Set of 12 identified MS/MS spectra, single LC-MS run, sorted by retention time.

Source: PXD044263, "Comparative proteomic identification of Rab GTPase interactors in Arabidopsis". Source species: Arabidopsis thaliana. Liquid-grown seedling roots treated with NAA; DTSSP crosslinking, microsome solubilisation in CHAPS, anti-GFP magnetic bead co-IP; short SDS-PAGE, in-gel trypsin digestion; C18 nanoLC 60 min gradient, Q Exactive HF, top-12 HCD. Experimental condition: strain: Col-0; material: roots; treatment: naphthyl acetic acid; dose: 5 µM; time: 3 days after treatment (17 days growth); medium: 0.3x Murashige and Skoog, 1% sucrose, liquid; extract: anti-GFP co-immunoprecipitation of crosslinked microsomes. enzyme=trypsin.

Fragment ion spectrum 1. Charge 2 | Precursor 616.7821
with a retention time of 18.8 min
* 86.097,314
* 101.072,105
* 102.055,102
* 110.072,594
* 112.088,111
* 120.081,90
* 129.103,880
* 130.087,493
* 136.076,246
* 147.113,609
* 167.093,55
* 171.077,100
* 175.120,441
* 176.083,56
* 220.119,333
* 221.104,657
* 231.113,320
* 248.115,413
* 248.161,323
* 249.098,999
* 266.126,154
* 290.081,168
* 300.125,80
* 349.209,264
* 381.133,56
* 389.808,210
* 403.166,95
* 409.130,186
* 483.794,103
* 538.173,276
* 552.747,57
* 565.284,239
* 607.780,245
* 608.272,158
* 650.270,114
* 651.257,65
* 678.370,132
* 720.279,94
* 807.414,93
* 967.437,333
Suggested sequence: QHC(+57.02)ELSETTK
Confidence: secure, 99%
Other candidates: nothing close
Modifications: carbamidomethylation on C3
Share of listed intensity explained: 71%
Residues whose order the peaks leave open: Q1-H2, S6-E7
Peaks accounted for:
* 86.097,314 Imm-L/I
* 101.072,105 a1
* 102.055,102 Imm-E
* 110.072,594 Imm-H
* 112.088,111 unknown
* 120.081,90 unknown
* 129.103,880 y1-H2O
* 130.087,493 y1-NH3
* 136.076,246 unknown
* 147.113,609 y1
* 167.093,55 unknown
* 171.077,100 unknown
* 175.120,441 unknown
* 176.083,56 unknown
* 220.119,333 unknown
* 221.104,657 unknown
* 231.113,320 unknown
* 248.115,413 b2-H2O
* 248.161,323 y2
* 249.098,999 b2-NH3
* 266.126,154 b2
* 290.081,168 int. C(+57.02)E
* 300.125,80 unknown
* 349.209,264 y3
* 381.133,56 unknown
* 389.808,210 unknown
* 403.166,95 int. C(+57.02)EL
* 409.130,186 b3-NH3
* 483.794,103 unknown
* 538.173,276 b4-NH3
* 552.747,57 unknown
* 565.284,239 y5
* 607.780,245 parent-H2O++
* 608.272,158 parent-NH3++
* 650.270,114 b5-H2O
* 651.257,65 b5-NH3
* 678.370,132 y6
* 720.279,94 unknown
* 807.414,93 y7
* 967.437,333 y8

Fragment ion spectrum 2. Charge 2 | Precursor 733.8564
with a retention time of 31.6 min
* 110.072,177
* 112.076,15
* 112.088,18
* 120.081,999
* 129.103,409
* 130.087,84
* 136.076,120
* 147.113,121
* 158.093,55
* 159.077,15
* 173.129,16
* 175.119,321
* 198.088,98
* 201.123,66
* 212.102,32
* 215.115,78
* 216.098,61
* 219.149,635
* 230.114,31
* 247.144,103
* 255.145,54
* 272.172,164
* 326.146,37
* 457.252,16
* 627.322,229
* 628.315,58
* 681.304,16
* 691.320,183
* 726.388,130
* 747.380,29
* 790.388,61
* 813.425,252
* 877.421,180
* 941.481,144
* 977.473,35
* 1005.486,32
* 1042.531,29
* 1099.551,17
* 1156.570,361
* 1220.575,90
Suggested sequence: FVGGTQSVSM(+15.99)NAPR
Confidence: secure, 99%
Other candidates: nothing close
Modifications: oxidation on M10
Share of listed intensity explained: 77%
Residues whose order the peaks leave open: F1-V2, G3-T5, S9-M10, N11-A12
Peaks accounted for:
* 110.072,177 unknown
* 112.076,15 unknown
* 112.088,18 Imm-R-NH3
* 120.081,999 Imm-F
* 129.103,409 unknown
* 130.087,84 unknown
* 136.076,120 unknown
* 147.113,121 unknown
* 158.093,55 y1-NH3
* 159.077,15 int. GT
* 173.129,16 unknown
* 175.119,321 y1
* 198.088,98 int. QS-H2O
* 201.123,66 unknown
* 212.102,32 int. TQ-H2O
* 215.115,78 unknown
* 216.098,61 int. QS
* 219.149,635 a2
* 230.114,31 int. TQ
* 247.144,103 b2
* 255.145,54 y2-NH3
* 272.172,164 y2
* 326.146,37 unknown
* 457.252,16 y4
* 627.322,229 y6-CH4SO
* 628.315,58 unknown
* 681.304,16 unknown
* 691.320,183 y6
* 726.388,130 y7-CH4SO
* 747.380,29 unknown
* 790.388,61 y7
* 813.425,252 y8-CH4SO
* 877.421,180 y8
* 941.481,144 y9-CH4SO
* 977.473,35 unknown
* 1005.486,32 y9
* 1042.531,29 y10-CH4SO
* 1099.551,17 y11-CH4SO
* 1156.570,361 y12-CH4SO
* 1220.575,90 y12

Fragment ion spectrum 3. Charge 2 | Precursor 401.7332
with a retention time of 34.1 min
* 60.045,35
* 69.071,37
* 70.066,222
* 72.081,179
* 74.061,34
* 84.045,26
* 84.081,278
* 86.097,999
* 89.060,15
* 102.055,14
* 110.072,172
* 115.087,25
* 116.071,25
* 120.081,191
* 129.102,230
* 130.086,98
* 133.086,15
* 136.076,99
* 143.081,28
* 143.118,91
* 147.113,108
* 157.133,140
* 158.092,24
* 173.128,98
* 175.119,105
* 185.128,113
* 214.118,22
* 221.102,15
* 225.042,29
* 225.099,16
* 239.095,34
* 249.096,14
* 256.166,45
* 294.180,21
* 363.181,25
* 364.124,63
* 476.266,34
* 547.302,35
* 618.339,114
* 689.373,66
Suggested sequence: IAAALMGR
Confidence: secure, 99%
Other candidates: nothing close
Modifications: none
Share of listed intensity explained: 45%
Residues whose order the peaks leave open: M6-G7
Peaks accounted for:
* 60.045,35 unknown
* 69.071,37 unknown
* 70.066,222 unknown
* 72.081,179 unknown
* 74.061,34 unknown
* 84.045,26 unknown
* 84.081,278 unknown
* 86.097,999 Imm-L/I
* 89.060,15 unknown
* 102.055,14 unknown
* 110.072,172 unknown
* 115.087,25 int. AA-CO
* 116.071,25 unknown
* 120.081,191 unknown
* 129.102,230 unknown
* 130.086,98 unknown
* 133.086,15 unknown
* 136.076,99 unknown
* 143.081,28 int. AA
* 143.118,91 unknown
* 147.113,108 unknown
* 157.133,140 a2
* 158.092,24 y1-NH3
* 173.128,98 unknown
* 175.119,105 y1
* 185.128,113 b2
* 214.118,22 int. AAA
* 221.102,15 unknown
* 225.042,29 unknown
* 225.099,16 unknown
* 239.095,34 unknown
* 249.096,14 unknown
* 256.166,45 b3
* 294.180,21 unknown
* 363.181,25 y3
* 364.124,63 unknown
* 476.266,34 y4
* 547.302,35 y5
* 618.339,114 y6
* 689.373,66 y7

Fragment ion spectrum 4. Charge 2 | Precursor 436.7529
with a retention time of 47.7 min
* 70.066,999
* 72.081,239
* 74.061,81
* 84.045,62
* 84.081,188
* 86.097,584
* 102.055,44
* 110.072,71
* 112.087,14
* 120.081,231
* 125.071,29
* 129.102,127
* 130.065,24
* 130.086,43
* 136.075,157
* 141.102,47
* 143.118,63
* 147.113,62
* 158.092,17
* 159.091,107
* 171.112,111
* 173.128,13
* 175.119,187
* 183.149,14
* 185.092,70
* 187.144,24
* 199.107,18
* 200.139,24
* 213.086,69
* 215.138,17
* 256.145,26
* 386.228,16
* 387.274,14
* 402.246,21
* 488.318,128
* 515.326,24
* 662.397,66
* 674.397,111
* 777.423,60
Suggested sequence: TPWTLVR
Confidence: secure, 99%
Other candidates: nothing close
Modifications: none
Share of listed intensity explained: 64%
Protein: Peroxisomal membrane protein PMP22 (PMP22, Q9ZS51)
Residues whose order the peaks leave open: L5-V6
Peaks accounted for:
* 70.066,999 Imm-P
* 72.081,239 Imm-V
* 74.061,81 a1
* 84.045,62 unknown
* 84.081,188 unknown
* 86.097,584 Imm-L/I
* 102.055,44 unknown
* 110.072,71 unknown
* 112.087,14 Imm-R-NH3
* 120.081,231 unknown
* 125.071,29 unknown
* 129.102,127 unknown
* 130.065,24 unknown
* 130.086,43 unknown
* 136.075,157 unknown
* 141.102,47 unknown
* 143.118,63 unknown
* 147.113,62 unknown
* 158.092,17 y1-NH3
* 159.091,107 Imm-W
* 171.112,111 a2
* 173.128,13 unknown
* 175.119,187 y1
* 183.149,14 unknown
* 185.092,70 unknown
* 187.144,24 int. TL-CO
* 199.107,18 b2
* 200.139,24 unknown
* 213.086,69 unknown
* 215.138,17 int. TL
* 256.145,26 unknown
* 386.228,16 y6++
* 387.274,14 y3
* 402.246,21 unknown
* 488.318,128 y4
* 515.326,24 unknown
* 662.397,66 unknown
* 674.397,111 y5
* 777.423,60 unknown

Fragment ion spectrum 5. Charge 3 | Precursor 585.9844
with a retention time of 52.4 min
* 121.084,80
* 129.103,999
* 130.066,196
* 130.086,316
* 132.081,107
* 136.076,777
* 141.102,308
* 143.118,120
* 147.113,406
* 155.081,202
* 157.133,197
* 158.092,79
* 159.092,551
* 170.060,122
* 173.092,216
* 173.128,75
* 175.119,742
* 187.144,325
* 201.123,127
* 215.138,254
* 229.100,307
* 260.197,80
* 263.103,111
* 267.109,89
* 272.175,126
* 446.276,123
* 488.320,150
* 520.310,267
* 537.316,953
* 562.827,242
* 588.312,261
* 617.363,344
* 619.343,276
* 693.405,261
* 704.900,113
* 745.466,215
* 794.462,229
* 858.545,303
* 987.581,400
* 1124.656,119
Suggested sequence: EAFNGIHELKETLVR
Confidence: secure, 99%
Other candidates: nothing close
Modifications: none
Share of listed intensity explained: 26%
Residues whose order the peaks leave open: E1-F3, N4-I6, T12-V14
Peaks accounted for:
* 121.084,80 unknown
* 129.103,999 unknown
* 130.066,196 unknown
* 130.086,316 unknown
* 132.081,107 unknown
* 136.076,777 unknown
* 141.102,308 unknown
* 143.118,120 unknown
* 147.113,406 unknown
* 155.081,202 unknown
* 157.133,197 unknown
* 158.092,79 y1-NH3
* 159.092,551 unknown
* 170.060,122 unknown
* 173.092,216 a2
* 173.128,75 unknown
* 175.119,742 y1
* 187.144,325 unknown
* 201.123,127 unknown
* 215.138,254 unknown
* 229.100,307 unknown
* 260.197,80 unknown
* 263.103,111 unknown
* 267.109,89 unknown
* 272.175,126 unknown
* 446.276,123 unknown
* 488.320,150 y4
* 520.310,267 unknown
* 537.316,953 unknown
* 562.827,242 y9++
* 588.312,261 unknown
* 617.363,344 y5
* 619.343,276 unknown
* 693.405,261 unknown
* 704.900,113 y12++
* 745.466,215 y6
* 794.462,229 unknown
* 858.545,303 y7
* 987.581,400 y8
* 1124.656,119 y9

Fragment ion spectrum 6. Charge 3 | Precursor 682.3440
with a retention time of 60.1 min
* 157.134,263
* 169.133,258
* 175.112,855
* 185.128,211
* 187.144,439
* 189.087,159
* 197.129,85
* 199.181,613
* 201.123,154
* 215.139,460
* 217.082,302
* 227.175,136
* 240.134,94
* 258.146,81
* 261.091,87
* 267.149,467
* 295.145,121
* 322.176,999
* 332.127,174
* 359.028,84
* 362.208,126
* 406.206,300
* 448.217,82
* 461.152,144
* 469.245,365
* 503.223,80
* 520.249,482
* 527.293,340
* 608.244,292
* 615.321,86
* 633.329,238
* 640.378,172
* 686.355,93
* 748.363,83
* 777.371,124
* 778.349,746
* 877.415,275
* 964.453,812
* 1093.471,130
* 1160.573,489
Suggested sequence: ALMEAVAAQPVSVGIC(+57.02)GSER
Confidence: probable, 90%
Other candidates: nothing close
Modifications: carbamidomethylation on C16
Share of listed intensity explained: 31%
Residues whose order the peaks leave open: A1-L2, M3-V6, A8-Q9, P10-V11, G14-I15, G17-R20
Peaks accounted for:
* 157.134,263 a2
* 169.133,258 unknown
* 175.112,855 unknown
* 185.128,211 b2
* 187.144,439 unknown
* 189.087,159 unknown
* 197.129,85 unknown
* 199.181,613 unknown
* 201.123,154 unknown
* 215.139,460 unknown
* 217.082,302 unknown
* 227.175,136 unknown
* 240.134,94 unknown
* 258.146,81 unknown
* 261.091,87 unknown
* 267.149,467 unknown
* 295.145,121 unknown
* 322.176,999 unknown
* 332.127,174 int. MEA
* 359.028,84 unknown
* 362.208,126 unknown
* 406.206,300 unknown
* 448.217,82 y4
* 461.152,144 unknown
* 469.245,365 unknown
* 503.223,80 unknown
* 520.249,482 unknown
* 527.293,340 unknown
* 608.244,292 y5
* 615.321,86 b6
* 633.329,238 unknown
* 640.378,172 unknown
* 686.355,93 b7
* 748.363,83 unknown
* 777.371,124 unknown
* 778.349,746 y7
* 877.415,275 y8
* 964.453,812 y9
* 1093.471,130 unknown
* 1160.573,489 y11

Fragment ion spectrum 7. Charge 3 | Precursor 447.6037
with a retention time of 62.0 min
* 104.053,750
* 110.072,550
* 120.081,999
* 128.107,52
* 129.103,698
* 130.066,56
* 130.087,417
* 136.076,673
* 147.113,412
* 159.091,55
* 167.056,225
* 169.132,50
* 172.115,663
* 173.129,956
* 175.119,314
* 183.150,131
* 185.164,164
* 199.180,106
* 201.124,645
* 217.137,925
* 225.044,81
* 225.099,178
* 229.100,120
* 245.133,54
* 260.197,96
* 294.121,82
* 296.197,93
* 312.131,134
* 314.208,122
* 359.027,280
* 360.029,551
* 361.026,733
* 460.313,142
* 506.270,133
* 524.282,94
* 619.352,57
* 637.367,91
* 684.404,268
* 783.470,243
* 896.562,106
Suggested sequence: MLSLLVSHSILK
Confidence: secure, 99%
Other candidates: nothing close
Modifications: none
Share of listed intensity explained: 41%
Residues whose order the peaks leave open: M1-L2, S3-L4, S7-H8, S9-I10
Peaks accounted for:
* 104.053,750 Imm-M
* 110.072,550 Imm-H
* 120.081,999 unknown
* 128.107,52 unknown
* 129.103,698 y1-H2O
* 130.066,56 unknown
* 130.087,417 y1-NH3
* 136.076,673 unknown
* 147.113,412 y1
* 159.091,55 unknown
* 167.056,225 unknown
* 169.132,50 unknown
* 172.115,663 unknown
* 173.129,956 unknown
* 175.119,314 unknown
* 183.150,131 unknown
* 185.164,164 unknown
* 199.180,106 unknown
* 201.124,645 unknown
* 217.137,925 a2
* 225.044,81 unknown
* 225.099,178 unknown
* 229.100,120 unknown
* 245.133,54 b2
* 260.197,96 y2
* 294.121,82 int. SHS-H2O
* 296.197,93 int. LSL-H2O
* 312.131,134 int. SHS
* 314.208,122 int. LSL
* 359.027,280 unknown
* 360.029,551 unknown
* 361.026,733 unknown
* 460.313,142 y4
* 506.270,133 unknown
* 524.282,94 unknown
* 619.352,57 unknown
* 637.367,91 unknown
* 684.404,268 y6
* 783.470,243 y7
* 896.562,106 y8

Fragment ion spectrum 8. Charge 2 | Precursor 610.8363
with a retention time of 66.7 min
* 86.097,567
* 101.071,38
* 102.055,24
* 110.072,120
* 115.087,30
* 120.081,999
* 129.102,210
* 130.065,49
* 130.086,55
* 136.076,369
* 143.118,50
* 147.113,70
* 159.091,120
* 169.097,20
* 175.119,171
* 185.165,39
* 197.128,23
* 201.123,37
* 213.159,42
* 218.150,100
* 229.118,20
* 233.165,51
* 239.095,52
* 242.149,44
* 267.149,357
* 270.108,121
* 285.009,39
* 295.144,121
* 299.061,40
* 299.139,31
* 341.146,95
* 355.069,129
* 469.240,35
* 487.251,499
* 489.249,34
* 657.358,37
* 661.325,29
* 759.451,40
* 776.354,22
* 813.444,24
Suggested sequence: FFLGVGIPGDAK
Confidence: secure, 99%
Other candidates: nothing close
Modifications: none
Share of listed intensity explained: 67%
Residues whose order the peaks leave open: G4-V5, G6-I7, P8-D10
Peaks accounted for:
* 86.097,567 Imm-L/I
* 101.071,38 unknown
* 102.055,24 unknown
* 110.072,120 unknown
* 115.087,30 unknown
* 120.081,999 Imm-F
* 129.102,210 y1-H2O
* 130.065,49 unknown
* 130.086,55 y1-NH3
* 136.076,369 unknown
* 143.118,50 unknown
* 147.113,70 y1
* 159.091,120 unknown
* 169.097,20 unknown
* 175.119,171 unknown
* 185.165,39 unknown
* 197.128,23 unknown
* 201.123,37 y2-NH3
* 213.159,42 unknown
* 218.150,100 y2
* 229.118,20 unknown
* 233.165,51 unknown
* 239.095,52 unknown
* 242.149,44 unknown
* 267.149,357 a2
* 270.108,121 int. PGD
* 285.009,39 unknown
* 295.144,121 b2
* 299.061,40 unknown
* 299.139,31 unknown
* 341.146,95 int. PGDA
* 355.069,129 unknown
* 469.240,35 y5-H2O
* 487.251,499 y5
* 489.249,34 unknown
* 657.358,37 y7
* 661.325,29 unknown
* 759.451,40 unknown
* 776.354,22 unknown
* 813.444,24 y9

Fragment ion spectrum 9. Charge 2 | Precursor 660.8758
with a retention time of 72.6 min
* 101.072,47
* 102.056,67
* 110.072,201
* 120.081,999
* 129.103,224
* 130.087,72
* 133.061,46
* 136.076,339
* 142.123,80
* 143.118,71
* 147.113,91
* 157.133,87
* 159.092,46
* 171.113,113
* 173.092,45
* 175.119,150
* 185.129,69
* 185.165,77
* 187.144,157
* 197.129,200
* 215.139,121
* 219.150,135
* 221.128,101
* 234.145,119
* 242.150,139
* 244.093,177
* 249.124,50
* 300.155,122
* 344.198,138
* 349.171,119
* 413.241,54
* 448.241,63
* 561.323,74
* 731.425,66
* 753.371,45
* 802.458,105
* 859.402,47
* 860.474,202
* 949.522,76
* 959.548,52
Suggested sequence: ITFVGLELVDSK
Confidence: secure, 99%
Other candidates: nothing close
Modifications: none
Share of listed intensity explained: 62%
Residues whose order the peaks leave open: I1-T2, G5-E7
Peaks accounted for:
* 101.072,47 unknown
* 102.056,67 Imm-E
* 110.072,201 unknown
* 120.081,999 Imm-F
* 129.103,224 y1-H2O
* 130.087,72 y1-NH3
* 133.061,46 unknown
* 136.076,339 unknown
* 142.123,80 unknown
* 143.118,71 int. GL-CO
* 147.113,91 y1
* 157.133,87 unknown
* 159.092,46 unknown
* 171.113,113 int. GL
* 173.092,45 unknown
* 175.119,150 unknown
* 185.129,69 unknown
* 185.165,77 unknown
* 187.144,157 a2
* 197.129,200 b2-H2O
* 215.139,121 b2
* 219.150,135 unknown
* 221.128,101 int. TF-CO
* 234.145,119 y2
* 242.150,139 unknown
* 244.093,177 unknown
* 249.124,50 int. TF
* 300.155,122 int. GLE
* 344.198,138 b3-H2O
* 349.171,119 y3
* 413.241,54 int. GLEL
* 448.241,63 y4
* 561.323,74 y5
* 731.425,66 unknown
* 753.371,45 unknown
* 802.458,105 unknown
* 859.402,47 unknown
* 860.474,202 y8
* 949.522,76 unknown
* 959.548,52 y9

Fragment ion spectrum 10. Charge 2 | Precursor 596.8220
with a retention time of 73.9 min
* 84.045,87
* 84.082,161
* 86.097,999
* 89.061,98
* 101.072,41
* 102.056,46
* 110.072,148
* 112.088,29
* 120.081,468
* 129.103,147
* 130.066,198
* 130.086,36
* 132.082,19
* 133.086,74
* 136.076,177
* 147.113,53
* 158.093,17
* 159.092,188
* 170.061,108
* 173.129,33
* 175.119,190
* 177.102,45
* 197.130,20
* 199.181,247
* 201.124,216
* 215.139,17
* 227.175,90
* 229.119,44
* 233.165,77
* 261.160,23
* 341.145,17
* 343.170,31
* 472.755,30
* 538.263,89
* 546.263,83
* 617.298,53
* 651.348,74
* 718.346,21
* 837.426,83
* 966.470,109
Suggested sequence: LIEWIFSER
Confidence: secure, 99%
Other candidates: nothing close
Modifications: none
Share of listed intensity explained: 60%
Residues whose order the peaks leave open: F6-E8
Peaks accounted for:
* 84.045,87 Imm-E-H2O
* 84.082,161 unknown
* 86.097,999 Imm-L/I
* 89.061,98 unknown
* 101.072,41 unknown
* 102.056,46 Imm-E
* 110.072,148 unknown
* 112.088,29 Imm-R-NH3
* 120.081,468 Imm-F
* 129.103,147 unknown
* 130.066,198 unknown
* 130.086,36 unknown
* 132.082,19 unknown
* 133.086,74 unknown
* 136.076,177 unknown
* 147.113,53 unknown
* 158.093,17 y1-NH3
* 159.092,188 Imm-W
* 170.061,108 unknown
* 173.129,33 unknown
* 175.119,190 y1
* 177.102,45 unknown
* 197.130,20 unknown
* 199.181,247 a2
* 201.124,216 unknown
* 215.139,17 unknown
* 227.175,90 b2
* 229.119,44 unknown
* 233.165,77 int. IF-CO
* 261.160,23 int. IF
* 341.145,17 unknown
* 343.170,31 unknown
* 472.755,30 unknown
* 538.263,89 y4
* 546.263,83 unknown
* 617.298,53 unknown
* 651.348,74 y5
* 718.346,21 unknown
* 837.426,83 y6
* 966.470,109 y7

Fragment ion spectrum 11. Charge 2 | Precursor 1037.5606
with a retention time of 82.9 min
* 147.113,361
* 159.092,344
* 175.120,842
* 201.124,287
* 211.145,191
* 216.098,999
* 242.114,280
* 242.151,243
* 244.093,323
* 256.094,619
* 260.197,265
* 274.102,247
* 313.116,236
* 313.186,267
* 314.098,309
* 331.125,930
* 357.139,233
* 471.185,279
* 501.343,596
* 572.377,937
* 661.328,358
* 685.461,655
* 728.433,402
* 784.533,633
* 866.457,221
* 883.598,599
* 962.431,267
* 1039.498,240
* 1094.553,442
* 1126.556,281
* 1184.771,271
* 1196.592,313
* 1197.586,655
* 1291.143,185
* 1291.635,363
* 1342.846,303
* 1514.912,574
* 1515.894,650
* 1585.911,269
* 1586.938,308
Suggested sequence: SQDSAAGDGTTTVVVIAGALLK
Confidence: probable, 90%
Other candidates: nothing close
Modifications: none
Share of listed intensity explained: 57%
Residues whose order the peaks leave open: S1-Q2, S4-A5, A6-D8, G9-T10, T11-V13, G18-L20
Peaks accounted for:
* 147.113,361 y1
* 159.092,344 unknown
* 175.120,842 unknown
* 201.124,287 int. TV
* 211.145,191 unknown
* 216.098,999 b2
* 242.114,280 unknown
* 242.151,243 int. IAG
* 244.093,323 int. QD
* 256.094,619 int. DSA-H2O
* 260.197,265 y2
* 274.102,247 int. DSA
* 313.116,236 b3-H2O
* 313.186,267 int. IAGA
* 314.098,309 b3-NH3
* 331.125,930 b3
* 357.139,233 unknown
* 471.185,279 b5-H2O
* 501.343,596 y5
* 572.377,937 y6
* 661.328,358 unknown
* 685.461,655 y7
* 728.433,402 unknown
* 784.533,633 y8
* 866.457,221 unknown
* 883.598,599 y9
* 962.431,267 unknown
* 1039.498,240 unknown
* 1094.553,442 unknown
* 1126.556,281 unknown
* 1184.771,271 y12
* 1196.592,313 unknown
* 1197.586,655 unknown
* 1291.143,185 unknown
* 1291.635,363 unknown
* 1342.846,303 y14
* 1514.912,574 unknown
* 1515.894,650 unknown
* 1585.911,269 y17
* 1586.938,308 unknown

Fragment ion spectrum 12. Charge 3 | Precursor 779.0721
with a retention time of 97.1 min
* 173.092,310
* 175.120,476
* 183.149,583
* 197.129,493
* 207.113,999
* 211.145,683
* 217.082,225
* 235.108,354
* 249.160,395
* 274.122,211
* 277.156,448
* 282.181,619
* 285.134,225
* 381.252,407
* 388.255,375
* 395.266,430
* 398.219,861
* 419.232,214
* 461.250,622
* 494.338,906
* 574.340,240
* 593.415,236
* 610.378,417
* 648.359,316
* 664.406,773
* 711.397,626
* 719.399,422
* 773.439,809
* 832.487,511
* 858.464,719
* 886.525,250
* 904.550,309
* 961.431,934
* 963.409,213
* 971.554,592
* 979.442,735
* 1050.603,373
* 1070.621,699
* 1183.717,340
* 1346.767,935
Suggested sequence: ATESGDTDLVYLVIFHIWQK
Confidence: probable, 90%
Other candidates: nothing close
Modifications: none
Share of listed intensity explained: 29%
Residues whose order the peaks leave open: A1-T2, E3-V10, W18-K20
Peaks accounted for:
* 173.092,310 b2
* 175.120,476 unknown
* 183.149,583 unknown
* 197.129,493 unknown
* 207.113,999 unknown
* 211.145,683 unknown
* 217.082,225 unknown
* 235.108,354 unknown
* 249.160,395 unknown
* 274.122,211 unknown
* 277.156,448 unknown
* 282.181,619 unknown
* 285.134,225 unknown
* 381.252,407 unknown
* 388.255,375 unknown
* 395.266,430 unknown
* 398.219,861 int. IFH
* 419.232,214 unknown
* 461.250,622 y3
* 494.338,906 unknown
* 574.340,240 y4
* 593.415,236 unknown
* 610.378,417 unknown
* 648.359,316 unknown
* 664.406,773 unknown
* 711.397,626 y5
* 719.399,422 unknown
* 773.439,809 unknown
* 832.487,511 unknown
* 858.464,719 y6
* 886.525,250 unknown
* 904.550,309 unknown
* 961.431,934 unknown
* 963.409,213 unknown
* 971.554,592 y7
* 979.442,735 unknown
* 1050.603,373 unknown
* 1070.621,699 y8
* 1183.717,340 y9
* 1346.767,935 y10
Likely also present: VPIALVGENGNFASWLYIAAVK, 3+, precursor 778.10. Ions: 197.129 b2, 381.252 b4, 388.255 y4, 494.338 b5, 664.406 y6, 1050.603 y9